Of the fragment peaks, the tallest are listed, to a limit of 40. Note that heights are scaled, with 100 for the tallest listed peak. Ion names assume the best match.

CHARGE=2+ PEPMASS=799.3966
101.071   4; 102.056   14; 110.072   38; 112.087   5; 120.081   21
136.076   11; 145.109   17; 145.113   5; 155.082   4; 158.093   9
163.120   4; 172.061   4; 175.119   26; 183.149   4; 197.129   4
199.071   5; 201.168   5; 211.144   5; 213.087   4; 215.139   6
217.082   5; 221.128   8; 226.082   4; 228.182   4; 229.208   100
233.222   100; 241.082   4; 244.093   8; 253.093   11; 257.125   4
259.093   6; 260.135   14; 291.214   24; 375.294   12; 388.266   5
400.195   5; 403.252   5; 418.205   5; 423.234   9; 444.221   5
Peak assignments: {"y1 +R": 175.119, "y3 +TF": 423.234, "b1 +[+144.1021]-D": 260.135, "y1-NH3": 158.093, "b3-H2O": 444.221, "imm E": 102.056, "imm R-NH3": 112.087, "imm F": 120.081, "intact tag": 145.109}
ID: [+144.1021]-DTTINEIEDTFR
Certainty: fairly high
Modifications: an iTRAQ 4-plex tag on the N-terminus; Calculated mass: 1596.7753 Da; Precursor mass error: +2.1 ppm; Matched intensity: 22%; Backbone bonds with an ion: 3 of 11; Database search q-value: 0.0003; Protein: V-type proton ATPase subunit F (Atp6v1f, Q9D1K2); Position in protein: 42-53; Measured neutral mass: 1596.779 Da; Residues the ladder does not order: T2-D9, T10-F11

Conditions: The sample analysed here came from Mus musculus. Experimental condition: strain: 129S1 background; material: striatal synaptosomes; itraq channels: wild type and Igf2 enhancer knockout striatum pools. Enzyme used for proteolysis: trypsin. What were the spectra measured on? Q Exactive.